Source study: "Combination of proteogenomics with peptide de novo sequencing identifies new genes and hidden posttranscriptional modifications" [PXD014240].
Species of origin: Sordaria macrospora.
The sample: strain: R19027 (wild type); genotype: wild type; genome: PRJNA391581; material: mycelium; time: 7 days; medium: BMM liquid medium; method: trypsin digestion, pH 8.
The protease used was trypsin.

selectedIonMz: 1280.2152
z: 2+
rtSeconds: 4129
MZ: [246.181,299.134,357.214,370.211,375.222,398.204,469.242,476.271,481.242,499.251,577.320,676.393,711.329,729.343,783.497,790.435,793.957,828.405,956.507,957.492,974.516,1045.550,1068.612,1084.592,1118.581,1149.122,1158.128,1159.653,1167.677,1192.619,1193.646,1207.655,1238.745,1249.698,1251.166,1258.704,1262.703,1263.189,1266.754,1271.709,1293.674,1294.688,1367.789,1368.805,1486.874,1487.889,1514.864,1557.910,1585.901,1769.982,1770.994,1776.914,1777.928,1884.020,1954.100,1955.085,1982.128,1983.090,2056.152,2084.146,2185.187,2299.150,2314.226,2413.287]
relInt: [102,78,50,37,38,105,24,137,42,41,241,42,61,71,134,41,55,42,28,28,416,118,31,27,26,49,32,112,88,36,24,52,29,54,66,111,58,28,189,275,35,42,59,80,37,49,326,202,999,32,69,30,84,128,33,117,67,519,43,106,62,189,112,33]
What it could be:
  IETGVLK[Trimethyl]PGMVVTFAPSNVTTEVK - 0.80
Explained peaks:
m/z 246.18: y2
m/z 299.13: int PSN
m/z 357.21: y3-H2O
m/z 375.22: y3
m/z 398.20: int PSNV
m/z 476.27: y4
m/z 499.25: int PSNVT
m/z 577.32: y5
m/z 676.39: y6
m/z 783.50: b7
m/z 790.44: y7
m/z 956.51: y9-H2O
m/z 957.49: y9-NH3
m/z 974.52: y9
m/z 1045.55: y10
m/z 1068.61: b10
m/z 1084.59: b21-NH3^2
m/z 1149.12: b22-NH3^2
m/z 1167.68: b11
m/z 1192.62: y11
m/z 1238.75: a12
m/z 1266.75: b12
m/z 1271.71: prec-NH3^2
m/z 1293.67: y12
m/z 1294.69: y12 iso1
m/z 1367.79: b13
m/z 1486.87: a14
m/z 1487.89: a14 iso1
m/z 1514.86: b14
m/z 1557.91: a15
m/z 1585.90: b15
m/z 1769.98: b17
m/z 1776.91: y17
m/z 1884.02: b18
m/z 1983.09: b19
m/z 2056.15: a20
m/z 2084.15: b20
m/z 2185.19: b21
m/z 2314.23: b22
m/z 2413.29: b23